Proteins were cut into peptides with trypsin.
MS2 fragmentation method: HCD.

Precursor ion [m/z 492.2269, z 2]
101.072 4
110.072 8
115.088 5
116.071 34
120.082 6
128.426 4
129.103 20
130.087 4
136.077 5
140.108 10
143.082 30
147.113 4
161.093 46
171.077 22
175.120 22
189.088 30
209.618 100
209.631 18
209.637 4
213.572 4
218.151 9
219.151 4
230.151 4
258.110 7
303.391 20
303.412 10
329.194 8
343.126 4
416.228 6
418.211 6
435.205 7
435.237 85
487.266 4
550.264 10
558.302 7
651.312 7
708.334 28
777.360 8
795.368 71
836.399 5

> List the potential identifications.
1. STSGTDPYR (99%)

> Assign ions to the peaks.
136.077 (immonium Y) | 161.093 (a(2)) | 171.077 (b(2)-H2O) | 175.120 (y(1)) | 189.088 (b(2)) | 258.110 (b(3)-H2O) | 418.211 (y(3)-NH3) | 435.237 (y(3)) | 550.264 (y(4)) | 651.312 (y(5)) | 708.334 (y(6)) | 777.360 (y(7)-H2O) | 795.368 (y(7))

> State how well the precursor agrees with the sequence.
Calculated m/z 492.2251 implies an error of +3.7 ppm.